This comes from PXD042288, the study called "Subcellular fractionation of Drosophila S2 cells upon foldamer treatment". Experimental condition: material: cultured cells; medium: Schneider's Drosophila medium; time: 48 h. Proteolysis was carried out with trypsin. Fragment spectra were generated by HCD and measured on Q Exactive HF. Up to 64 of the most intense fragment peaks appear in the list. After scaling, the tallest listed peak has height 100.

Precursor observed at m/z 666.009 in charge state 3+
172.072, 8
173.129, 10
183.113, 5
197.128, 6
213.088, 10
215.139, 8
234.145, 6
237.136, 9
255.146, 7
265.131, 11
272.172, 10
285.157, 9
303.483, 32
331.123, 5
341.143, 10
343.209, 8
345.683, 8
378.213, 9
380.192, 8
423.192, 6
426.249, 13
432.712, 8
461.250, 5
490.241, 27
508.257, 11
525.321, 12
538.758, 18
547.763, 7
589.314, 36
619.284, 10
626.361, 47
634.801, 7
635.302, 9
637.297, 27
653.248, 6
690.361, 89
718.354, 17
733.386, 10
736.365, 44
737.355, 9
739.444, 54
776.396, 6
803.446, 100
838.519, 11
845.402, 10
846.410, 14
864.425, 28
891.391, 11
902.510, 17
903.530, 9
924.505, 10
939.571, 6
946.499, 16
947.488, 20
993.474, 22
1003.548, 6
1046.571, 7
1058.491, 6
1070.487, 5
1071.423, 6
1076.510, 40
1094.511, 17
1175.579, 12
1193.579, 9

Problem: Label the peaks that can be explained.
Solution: y2 +PR at 272.17; y3 +A at 343.21; y4 +M(ox) at 490.24; y5 +V at 589.31; y6 +T at 690.36; y6^2+ at 345.68; y7 +I at 803.45; y8 +V at 902.51; y9 +T at 1003.55; b3 +EIH at 380.19; b4 +Q at 508.26; b5 +E at 637.30; b6 +V at 736.37; b7 +Q at 864.43; b7^2+ at 432.71; b8 +E at 993.47; b9 +T at 1094.51; b9^2+ at 547.76; b10 +V at 1193.58; y2-NH3 at 255.15; y4-CH4SO at 426.25; y6-CH4SO at 626.36; y7-CH4SO at 739.44; y8-CH4SO at 838.52; b5-H2O at 619.28; b6-H2O at 718.35; b7-H2O at 846.41; b9-H2O at 1076.51; b9-H2O^2+ at 538.76; b10-H2O at 1175.58; a2 at 215.14

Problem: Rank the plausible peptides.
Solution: EIHQEVQETVITVM(ox)APR, 0.99

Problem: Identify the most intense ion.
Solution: m/z 803.446 represents y7, namely the last 7 residues (ITVMAPR), charge 1+.

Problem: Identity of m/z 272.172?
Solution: You are looking at y2 at m/z 272.172, which corresponds to the last 2 residues (PR), charge 1+.

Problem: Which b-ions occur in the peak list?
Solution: b3, b4, b5, b6, b7, b8, b9 and b10.